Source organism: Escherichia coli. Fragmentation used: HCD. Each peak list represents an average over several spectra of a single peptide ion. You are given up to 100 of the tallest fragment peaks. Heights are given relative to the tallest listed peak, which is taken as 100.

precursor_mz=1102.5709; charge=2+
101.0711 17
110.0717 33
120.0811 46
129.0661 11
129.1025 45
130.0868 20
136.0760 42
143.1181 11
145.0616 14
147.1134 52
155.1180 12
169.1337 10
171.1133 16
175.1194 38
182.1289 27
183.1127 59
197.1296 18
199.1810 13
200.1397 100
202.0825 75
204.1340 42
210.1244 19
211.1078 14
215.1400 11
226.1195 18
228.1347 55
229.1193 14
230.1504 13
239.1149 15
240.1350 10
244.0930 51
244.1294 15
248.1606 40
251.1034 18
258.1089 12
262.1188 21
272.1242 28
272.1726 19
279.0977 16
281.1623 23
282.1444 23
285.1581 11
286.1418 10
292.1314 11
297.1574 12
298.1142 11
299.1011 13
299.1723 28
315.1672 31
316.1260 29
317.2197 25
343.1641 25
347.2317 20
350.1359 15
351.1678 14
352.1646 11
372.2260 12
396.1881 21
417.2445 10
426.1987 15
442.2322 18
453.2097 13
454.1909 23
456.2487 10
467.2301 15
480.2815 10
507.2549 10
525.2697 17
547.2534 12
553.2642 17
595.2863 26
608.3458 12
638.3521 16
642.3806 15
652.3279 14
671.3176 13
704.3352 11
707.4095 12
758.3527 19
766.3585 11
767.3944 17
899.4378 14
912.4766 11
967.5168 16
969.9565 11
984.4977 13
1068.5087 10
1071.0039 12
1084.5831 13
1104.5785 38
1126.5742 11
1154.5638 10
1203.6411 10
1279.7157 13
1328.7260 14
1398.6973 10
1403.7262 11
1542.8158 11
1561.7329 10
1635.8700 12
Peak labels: 147.1134 y1, 248.1606 y2, 347.2317 y3, 638.3521 y5, 767.3944 y6, 967.5168 y8, 1104.5785 y9, 1203.6411 y10, 228.1347 b2, 299.1723 b3, 129.1025 y1-H2O, 130.0868 y1-NH3, 230.1504 y2-H2O, 1403.7262 y12-H2O, 210.1244 b2-H2O, 211.1078 b2-NH3, 281.1623 b3-H2O, 282.1444 b3-NH3, 396.1881 b4-NH3, 453.2097 b5-NH3, 101.0711 a1, 200.1397 a2, 285.1581 internal VAN, 286.1418 internal VDA, 467.2301 internal HTVE, 110.0717 immonium H, 120.0811 immonium F, 136.0760 immonium Y
Match: QVANGVVDAFVHTVEQYVTK (0.99)
Molecular formula: C99H154N26O31
Matched intensity: 38%
Cleavages seen: 10 of 19
Species: Escherichia coli
Residues whose order the peaks leave open: Q1-V2, N4-F10, T13-V14, Q16-Y17